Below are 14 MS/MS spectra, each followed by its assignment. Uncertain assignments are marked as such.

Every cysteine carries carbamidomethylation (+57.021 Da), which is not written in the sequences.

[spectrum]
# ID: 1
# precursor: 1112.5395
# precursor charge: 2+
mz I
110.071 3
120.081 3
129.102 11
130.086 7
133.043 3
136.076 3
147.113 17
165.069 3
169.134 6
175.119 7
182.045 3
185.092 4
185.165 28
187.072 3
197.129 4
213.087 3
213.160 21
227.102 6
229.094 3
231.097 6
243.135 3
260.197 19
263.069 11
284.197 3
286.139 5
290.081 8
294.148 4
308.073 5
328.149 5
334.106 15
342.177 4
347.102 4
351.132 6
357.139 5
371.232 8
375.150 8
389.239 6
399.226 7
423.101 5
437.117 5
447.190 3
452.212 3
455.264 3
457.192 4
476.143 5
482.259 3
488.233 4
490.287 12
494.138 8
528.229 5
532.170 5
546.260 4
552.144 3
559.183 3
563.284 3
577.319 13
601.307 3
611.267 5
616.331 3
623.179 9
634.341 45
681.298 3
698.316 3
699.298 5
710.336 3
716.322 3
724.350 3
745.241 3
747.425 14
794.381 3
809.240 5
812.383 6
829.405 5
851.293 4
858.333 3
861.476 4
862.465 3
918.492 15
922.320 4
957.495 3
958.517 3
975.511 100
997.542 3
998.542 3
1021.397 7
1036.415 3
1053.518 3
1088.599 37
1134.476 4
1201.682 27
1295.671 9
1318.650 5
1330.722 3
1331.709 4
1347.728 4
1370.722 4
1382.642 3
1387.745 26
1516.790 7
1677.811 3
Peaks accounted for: no ion series assigned
Leading candidate: unknown

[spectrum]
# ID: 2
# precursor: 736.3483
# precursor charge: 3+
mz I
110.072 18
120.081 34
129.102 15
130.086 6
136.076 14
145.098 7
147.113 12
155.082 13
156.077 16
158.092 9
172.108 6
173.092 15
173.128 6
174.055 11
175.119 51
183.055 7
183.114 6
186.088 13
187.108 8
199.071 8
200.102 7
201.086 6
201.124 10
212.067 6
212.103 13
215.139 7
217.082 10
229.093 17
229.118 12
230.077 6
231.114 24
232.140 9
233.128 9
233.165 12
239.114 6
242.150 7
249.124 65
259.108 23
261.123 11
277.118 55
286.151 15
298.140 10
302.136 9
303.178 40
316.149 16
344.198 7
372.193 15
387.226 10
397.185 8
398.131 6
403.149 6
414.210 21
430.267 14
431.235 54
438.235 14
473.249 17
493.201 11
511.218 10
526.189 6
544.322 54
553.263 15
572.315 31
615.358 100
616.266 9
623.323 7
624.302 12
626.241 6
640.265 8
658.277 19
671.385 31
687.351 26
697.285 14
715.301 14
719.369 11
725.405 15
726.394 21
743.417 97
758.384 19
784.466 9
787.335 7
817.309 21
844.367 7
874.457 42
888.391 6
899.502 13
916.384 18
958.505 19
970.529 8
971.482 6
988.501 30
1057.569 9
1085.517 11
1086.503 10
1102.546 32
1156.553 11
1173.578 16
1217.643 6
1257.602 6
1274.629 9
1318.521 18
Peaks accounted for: no ion series assigned
Leading candidate: no reliable match

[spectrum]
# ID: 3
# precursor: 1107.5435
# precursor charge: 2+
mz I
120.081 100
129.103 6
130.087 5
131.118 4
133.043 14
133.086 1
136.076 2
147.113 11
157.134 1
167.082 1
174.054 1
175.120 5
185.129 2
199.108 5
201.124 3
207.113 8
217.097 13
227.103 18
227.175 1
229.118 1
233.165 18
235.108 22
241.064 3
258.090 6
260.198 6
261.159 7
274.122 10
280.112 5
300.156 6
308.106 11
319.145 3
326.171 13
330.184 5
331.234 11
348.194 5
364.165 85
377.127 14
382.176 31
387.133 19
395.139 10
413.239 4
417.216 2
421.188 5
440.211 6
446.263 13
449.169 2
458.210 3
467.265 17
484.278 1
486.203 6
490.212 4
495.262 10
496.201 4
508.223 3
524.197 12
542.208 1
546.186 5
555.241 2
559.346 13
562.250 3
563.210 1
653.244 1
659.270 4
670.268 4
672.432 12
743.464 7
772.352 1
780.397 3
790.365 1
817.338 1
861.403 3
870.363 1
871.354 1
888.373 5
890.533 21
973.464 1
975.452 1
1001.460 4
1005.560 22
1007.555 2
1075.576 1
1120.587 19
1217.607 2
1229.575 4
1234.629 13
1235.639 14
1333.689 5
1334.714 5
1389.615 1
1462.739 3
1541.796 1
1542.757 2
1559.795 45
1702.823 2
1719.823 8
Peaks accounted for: {"147.113": "y1 +K", "260.198": "y2 +L", "331.234": "y3 +A", "446.263": "y4 +D", "559.346": "y5 +L", "672.432": "y6 +L", "743.464": "y7 +A", "890.533": "y8 +F", "1005.560": "y9 +D", "235.108": "b2 +FS", "382.176": "b3 +F", "495.262": "b4 +I", "129.103": "y1-18", "130.087": "y1-17", "1541.796": "y14-17", "217.097": "b2-18", "364.165": "b3-18", "207.113": "a2", "467.265": "a4", "157.134": "int. AL-28", "185.129": "int. AL", "199.108": "int. PE-28", "201.124": "int. EV-28", "227.103": "int. PE", "227.175": "int. LL", "229.118": "int. EV", "233.165": "int. FI-28", "258.090": "int. CP", "261.159": "int. FI", "274.122": "int. IC", "300.156": "int. LDA", "326.171": "int. PEV", "330.184": "int. SFI-18", "348.194": "int. SFI", "387.133": "int. CPE", "413.239": "int. ALLD", "421.188": "int. FIC", "440.211": "int. PEVN", "486.203": "int. CPEV", "508.223": "int. SFIC", "120.081": "Imm-F", "133.043": "Imm-C(cam)"}
Leading candidate: FSFICPEVNNDFALLDALK at M+1
Confidence: fairly confident
Elemental formula: C102H153N23O30S
Intensity explained: 69%
Cleavages seen: 12 of 18

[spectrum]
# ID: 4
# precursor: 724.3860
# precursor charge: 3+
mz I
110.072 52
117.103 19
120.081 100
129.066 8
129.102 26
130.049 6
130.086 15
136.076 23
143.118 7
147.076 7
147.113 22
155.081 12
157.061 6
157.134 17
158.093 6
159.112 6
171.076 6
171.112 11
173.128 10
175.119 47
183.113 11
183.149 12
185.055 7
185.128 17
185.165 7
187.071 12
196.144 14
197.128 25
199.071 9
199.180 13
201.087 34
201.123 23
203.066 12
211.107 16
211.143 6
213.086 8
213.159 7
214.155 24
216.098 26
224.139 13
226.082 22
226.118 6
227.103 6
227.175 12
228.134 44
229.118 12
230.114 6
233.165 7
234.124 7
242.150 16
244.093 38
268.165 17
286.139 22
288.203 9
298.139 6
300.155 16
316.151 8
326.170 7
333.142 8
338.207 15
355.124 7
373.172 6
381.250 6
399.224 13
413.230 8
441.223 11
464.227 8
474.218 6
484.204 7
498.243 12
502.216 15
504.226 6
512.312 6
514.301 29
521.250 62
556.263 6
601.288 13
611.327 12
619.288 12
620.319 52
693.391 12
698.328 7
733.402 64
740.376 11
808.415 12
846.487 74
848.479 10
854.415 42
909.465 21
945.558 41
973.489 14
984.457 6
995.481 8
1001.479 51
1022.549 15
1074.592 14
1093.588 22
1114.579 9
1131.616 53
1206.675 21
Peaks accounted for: no ion series assigned
Leading candidate: unassigned

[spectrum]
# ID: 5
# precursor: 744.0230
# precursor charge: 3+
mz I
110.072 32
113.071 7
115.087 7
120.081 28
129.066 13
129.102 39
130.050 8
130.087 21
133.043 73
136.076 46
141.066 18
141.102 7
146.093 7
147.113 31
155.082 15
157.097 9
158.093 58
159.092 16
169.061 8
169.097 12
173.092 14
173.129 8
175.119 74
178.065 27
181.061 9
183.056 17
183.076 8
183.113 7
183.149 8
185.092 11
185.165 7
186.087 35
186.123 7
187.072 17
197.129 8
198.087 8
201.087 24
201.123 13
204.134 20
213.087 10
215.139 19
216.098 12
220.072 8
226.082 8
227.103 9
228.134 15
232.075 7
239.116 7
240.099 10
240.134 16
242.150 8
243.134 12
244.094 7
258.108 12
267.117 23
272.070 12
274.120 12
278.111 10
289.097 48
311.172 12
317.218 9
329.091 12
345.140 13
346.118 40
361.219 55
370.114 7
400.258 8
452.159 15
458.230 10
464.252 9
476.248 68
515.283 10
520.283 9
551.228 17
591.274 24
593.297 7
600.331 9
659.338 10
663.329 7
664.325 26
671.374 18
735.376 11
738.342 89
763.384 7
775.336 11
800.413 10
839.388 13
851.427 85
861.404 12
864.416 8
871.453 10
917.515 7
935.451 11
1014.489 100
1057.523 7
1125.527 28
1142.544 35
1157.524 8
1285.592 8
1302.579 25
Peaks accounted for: no ion series assigned
Leading candidate: no peptide assigned

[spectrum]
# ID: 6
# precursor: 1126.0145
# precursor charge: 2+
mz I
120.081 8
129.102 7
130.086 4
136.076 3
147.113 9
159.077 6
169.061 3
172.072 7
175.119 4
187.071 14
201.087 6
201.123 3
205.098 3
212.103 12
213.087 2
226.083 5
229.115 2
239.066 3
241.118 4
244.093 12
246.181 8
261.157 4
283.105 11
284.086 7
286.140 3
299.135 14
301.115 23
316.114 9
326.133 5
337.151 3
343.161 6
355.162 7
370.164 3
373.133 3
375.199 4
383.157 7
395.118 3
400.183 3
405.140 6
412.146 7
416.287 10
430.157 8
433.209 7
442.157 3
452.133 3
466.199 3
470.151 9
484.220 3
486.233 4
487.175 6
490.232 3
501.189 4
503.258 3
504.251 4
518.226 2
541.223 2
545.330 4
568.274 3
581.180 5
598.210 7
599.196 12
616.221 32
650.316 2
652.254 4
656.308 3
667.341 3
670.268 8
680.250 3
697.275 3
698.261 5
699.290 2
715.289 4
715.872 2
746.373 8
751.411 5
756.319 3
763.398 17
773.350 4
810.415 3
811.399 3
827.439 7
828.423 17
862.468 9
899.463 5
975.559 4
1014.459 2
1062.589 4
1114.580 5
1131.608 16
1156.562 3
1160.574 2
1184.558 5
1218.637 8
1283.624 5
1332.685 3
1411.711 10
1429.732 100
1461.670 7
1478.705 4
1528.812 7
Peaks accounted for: no ion series assigned
Leading candidate: none found

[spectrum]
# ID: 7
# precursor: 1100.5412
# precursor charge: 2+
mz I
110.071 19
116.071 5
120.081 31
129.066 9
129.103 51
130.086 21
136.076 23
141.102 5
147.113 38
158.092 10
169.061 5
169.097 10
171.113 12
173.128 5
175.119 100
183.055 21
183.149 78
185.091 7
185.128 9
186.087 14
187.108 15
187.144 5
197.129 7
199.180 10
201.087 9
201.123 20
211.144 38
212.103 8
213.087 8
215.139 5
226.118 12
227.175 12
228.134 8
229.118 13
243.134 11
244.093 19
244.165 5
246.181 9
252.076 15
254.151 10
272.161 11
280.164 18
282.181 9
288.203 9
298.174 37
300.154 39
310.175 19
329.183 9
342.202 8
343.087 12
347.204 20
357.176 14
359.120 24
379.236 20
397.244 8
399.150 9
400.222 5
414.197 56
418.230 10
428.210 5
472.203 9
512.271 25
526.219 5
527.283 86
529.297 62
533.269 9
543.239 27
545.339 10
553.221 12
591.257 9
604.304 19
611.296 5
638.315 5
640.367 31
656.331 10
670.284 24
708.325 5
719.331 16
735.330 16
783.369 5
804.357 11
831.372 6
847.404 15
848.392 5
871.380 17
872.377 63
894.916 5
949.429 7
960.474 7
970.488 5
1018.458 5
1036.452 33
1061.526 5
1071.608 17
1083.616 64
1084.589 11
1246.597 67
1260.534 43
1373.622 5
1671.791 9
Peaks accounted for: no ion series assigned
Leading candidate: no peptide assigned

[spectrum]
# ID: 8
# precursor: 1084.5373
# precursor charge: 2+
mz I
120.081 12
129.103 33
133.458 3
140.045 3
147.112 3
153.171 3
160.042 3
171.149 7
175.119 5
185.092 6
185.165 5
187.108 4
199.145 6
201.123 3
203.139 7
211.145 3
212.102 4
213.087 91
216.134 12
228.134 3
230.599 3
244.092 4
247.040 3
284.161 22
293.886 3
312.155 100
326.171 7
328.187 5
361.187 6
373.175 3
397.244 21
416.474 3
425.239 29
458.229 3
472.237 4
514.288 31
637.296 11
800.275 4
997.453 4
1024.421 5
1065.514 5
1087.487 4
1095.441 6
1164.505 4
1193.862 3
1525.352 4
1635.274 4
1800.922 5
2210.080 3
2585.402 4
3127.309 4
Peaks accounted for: no ion series assigned
Leading candidate: unknown

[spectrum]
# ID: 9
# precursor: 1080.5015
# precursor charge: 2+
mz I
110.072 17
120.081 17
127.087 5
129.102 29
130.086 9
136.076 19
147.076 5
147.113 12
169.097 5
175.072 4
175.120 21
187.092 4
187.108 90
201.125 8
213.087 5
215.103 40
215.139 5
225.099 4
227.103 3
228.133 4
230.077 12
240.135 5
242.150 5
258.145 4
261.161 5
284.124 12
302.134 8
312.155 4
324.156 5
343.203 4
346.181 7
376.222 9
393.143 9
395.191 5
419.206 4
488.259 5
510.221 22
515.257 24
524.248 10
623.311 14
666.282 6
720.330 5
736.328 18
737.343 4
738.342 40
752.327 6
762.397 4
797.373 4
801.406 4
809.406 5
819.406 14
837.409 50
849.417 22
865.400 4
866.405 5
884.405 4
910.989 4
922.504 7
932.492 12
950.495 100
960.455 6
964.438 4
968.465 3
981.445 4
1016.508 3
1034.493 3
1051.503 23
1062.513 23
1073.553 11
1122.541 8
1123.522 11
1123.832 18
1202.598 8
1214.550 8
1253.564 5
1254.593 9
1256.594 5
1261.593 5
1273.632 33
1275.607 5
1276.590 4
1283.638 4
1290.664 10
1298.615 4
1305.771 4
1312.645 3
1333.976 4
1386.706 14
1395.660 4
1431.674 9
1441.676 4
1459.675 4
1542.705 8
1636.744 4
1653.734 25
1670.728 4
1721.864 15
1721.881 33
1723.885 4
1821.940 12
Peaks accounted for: no ion series assigned
Leading candidate: none found

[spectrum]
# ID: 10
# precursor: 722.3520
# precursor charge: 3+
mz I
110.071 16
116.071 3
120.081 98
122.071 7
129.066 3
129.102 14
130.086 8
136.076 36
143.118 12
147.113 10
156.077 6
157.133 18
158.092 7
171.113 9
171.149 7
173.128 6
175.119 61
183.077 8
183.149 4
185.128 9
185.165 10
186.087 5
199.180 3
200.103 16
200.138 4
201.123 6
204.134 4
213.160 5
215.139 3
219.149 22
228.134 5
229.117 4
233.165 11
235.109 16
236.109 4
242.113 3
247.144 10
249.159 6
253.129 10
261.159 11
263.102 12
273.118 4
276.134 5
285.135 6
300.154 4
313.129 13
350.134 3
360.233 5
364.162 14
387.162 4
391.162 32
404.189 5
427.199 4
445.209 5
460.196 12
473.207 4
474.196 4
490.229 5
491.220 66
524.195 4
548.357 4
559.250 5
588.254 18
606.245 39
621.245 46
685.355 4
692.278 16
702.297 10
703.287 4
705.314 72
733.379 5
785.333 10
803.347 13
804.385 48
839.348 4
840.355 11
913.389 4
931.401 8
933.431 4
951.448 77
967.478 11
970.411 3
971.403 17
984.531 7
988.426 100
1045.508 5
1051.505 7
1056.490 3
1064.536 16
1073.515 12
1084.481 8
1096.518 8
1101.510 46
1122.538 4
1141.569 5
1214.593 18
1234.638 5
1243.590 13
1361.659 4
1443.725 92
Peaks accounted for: no ion series assigned
Leading candidate: unidentified

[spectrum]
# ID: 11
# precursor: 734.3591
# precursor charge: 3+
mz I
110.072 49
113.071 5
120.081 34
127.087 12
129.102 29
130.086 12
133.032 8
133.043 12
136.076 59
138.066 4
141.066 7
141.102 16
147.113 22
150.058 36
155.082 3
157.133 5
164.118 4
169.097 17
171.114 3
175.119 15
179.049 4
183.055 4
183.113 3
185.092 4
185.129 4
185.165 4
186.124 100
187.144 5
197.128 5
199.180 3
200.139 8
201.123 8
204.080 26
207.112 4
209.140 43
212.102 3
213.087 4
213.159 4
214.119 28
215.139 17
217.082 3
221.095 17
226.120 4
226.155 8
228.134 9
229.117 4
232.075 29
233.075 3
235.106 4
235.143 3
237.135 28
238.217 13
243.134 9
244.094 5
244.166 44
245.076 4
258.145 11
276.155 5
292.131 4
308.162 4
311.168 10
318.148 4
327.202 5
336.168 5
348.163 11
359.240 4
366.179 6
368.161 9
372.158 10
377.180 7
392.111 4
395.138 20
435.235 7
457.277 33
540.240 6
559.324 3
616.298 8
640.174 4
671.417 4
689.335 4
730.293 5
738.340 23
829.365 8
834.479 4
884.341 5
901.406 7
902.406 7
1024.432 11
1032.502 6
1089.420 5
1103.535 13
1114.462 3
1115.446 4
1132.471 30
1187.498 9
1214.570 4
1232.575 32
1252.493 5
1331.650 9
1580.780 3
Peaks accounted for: no ion series assigned
Leading candidate: unidentified

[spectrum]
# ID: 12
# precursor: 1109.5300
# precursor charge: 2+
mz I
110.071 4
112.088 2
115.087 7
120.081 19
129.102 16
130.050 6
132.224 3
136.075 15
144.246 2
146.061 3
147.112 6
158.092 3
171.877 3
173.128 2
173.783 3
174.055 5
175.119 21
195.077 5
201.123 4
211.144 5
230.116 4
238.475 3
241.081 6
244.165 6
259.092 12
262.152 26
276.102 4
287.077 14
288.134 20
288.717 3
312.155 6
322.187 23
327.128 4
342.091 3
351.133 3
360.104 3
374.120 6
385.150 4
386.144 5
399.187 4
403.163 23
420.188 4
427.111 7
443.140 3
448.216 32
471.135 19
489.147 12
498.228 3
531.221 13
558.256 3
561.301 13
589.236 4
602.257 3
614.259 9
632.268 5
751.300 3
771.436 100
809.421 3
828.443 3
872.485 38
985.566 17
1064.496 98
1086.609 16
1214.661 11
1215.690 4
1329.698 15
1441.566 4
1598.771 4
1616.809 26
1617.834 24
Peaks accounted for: no ion series assigned
Leading candidate: no confident match

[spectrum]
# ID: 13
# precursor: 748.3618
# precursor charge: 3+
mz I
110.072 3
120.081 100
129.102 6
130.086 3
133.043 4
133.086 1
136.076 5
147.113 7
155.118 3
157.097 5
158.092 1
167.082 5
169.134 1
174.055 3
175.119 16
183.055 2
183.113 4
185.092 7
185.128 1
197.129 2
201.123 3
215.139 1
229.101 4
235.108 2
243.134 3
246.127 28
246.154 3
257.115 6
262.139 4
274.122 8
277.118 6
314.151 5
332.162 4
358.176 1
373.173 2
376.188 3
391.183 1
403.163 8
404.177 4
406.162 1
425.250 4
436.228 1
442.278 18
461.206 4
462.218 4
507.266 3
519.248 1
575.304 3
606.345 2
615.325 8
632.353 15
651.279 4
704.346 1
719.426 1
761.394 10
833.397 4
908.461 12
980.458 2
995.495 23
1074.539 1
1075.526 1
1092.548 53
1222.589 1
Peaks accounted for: {"175.119": "y1 +R", "462.218": "y7^2", "215.139": "b2 +LT", "704.346": "b12^2", "158.092": "y1-17", "197.129": "b2-18", "110.072": "Imm-H"}
Leading candidate: LTEHQIEQLNNSMRMNER
Confidence: leaning

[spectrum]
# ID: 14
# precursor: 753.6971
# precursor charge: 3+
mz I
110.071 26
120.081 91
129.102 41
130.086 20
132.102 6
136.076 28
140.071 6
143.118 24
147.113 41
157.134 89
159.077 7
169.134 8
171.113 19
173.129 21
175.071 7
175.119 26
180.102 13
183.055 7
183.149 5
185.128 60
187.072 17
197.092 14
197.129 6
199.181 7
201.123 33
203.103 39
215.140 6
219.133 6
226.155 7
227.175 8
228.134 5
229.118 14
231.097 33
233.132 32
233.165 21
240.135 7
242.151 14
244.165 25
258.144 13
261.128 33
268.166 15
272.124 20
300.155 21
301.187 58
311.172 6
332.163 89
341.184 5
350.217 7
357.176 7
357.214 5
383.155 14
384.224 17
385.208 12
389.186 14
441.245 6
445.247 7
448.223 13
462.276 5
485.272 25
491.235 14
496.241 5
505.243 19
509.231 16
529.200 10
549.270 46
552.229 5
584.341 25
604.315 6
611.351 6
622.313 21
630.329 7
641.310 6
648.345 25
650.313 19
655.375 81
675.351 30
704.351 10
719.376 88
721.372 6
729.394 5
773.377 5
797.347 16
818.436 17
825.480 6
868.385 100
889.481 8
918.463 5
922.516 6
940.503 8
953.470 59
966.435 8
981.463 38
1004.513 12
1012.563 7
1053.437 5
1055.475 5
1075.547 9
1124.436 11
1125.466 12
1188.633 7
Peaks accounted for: no ion series assigned
Leading candidate: not identified

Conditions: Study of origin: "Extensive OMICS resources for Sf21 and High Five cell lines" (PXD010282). The study covers Spodoptera frugiperda and Trichoplusia ni. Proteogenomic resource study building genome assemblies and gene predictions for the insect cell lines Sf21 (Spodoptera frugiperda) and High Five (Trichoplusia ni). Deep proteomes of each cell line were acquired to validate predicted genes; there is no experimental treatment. Protease for the digest: trypsin. The software merged each recognised isotope cluster into one peak at charge 1.